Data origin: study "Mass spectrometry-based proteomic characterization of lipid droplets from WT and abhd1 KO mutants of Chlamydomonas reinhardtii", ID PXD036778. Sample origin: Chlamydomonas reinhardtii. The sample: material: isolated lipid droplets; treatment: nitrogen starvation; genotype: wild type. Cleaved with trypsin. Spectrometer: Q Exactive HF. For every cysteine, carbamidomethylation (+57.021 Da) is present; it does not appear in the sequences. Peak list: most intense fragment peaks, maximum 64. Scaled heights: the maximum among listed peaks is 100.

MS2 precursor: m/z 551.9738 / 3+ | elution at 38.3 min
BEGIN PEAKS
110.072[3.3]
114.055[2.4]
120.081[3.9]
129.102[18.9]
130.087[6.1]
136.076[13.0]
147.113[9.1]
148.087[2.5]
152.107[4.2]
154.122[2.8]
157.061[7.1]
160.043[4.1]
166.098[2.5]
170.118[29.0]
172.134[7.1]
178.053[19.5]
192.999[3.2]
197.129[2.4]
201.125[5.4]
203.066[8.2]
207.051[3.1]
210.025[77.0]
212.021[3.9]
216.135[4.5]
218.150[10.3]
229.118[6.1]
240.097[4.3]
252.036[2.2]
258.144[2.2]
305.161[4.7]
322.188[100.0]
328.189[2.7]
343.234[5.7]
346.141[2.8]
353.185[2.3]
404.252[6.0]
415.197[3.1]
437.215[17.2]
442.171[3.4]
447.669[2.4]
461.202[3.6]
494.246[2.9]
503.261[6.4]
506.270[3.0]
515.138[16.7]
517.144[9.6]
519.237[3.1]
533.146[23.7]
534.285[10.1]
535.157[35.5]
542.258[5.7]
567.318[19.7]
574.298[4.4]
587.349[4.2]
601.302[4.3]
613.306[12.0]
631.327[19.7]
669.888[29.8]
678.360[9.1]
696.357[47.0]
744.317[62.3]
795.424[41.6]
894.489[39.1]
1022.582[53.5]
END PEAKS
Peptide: SDLTSKKVVEYSVAK
Match confidence: confident, 99%
Not ruled out: n/a
Theoretical neutral mass: 1652.8985 Da
Error: +0.6 ppm
Intensity explained: 35%
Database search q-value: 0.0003
Source protein: GTP-binding protein YPTC1 (YPTC1, Q39571)
Taxon: Chlamydomonas reinhardtii
Peak identities: 1022.582 [y9] | 696.357 [y6] | 795.424 [y7] | 894.489 [y8] | 669.888 [y12^2+] | 567.318 [y5] | 129.102 [y1-H2O] | 136.076 [immonium Y] | 218.150 [y2] | 147.113 [y1] | 203.066 [b2] | 130.087 [y1-NH3] | 404.252 [y4] | 201.125 [y2-NH3] | 328.189 [int. VVE] | 258.144 [int. SVA]